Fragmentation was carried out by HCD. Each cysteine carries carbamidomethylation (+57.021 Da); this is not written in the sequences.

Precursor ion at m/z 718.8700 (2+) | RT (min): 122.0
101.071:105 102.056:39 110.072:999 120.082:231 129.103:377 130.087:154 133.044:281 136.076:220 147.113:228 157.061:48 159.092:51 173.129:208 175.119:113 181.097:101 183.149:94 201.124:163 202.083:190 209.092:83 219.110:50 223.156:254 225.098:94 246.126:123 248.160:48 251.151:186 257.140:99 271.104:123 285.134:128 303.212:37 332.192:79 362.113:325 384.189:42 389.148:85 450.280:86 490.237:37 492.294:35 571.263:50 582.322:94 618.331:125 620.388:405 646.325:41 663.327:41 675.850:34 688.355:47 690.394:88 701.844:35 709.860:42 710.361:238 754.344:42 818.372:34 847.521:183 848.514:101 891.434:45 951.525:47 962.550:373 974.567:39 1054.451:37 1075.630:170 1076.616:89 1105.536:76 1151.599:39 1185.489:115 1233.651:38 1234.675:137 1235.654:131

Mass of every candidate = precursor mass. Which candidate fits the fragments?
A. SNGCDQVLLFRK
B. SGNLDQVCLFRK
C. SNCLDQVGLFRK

SNCLDQVGLFRK, labeled C. b and y ion matches: 6 for A, 3 for B and 11 for C.

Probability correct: 99%
Assignments:
101.07,immonium Q
120.08,immonium F
129.10,y1-H2O
130.09,y1-NH3
133.04,immonium C(cam)
147.11,y1
202.08,b2
303.21,y2
362.11,b3
389.15,int. CLD
450.28,y3
618.33,y10++
620.39,y5
709.86,prec-H2O++
710.36,prec-NH3++
847.52,y7
962.55,y8
1075.63,y9
1235.65,y10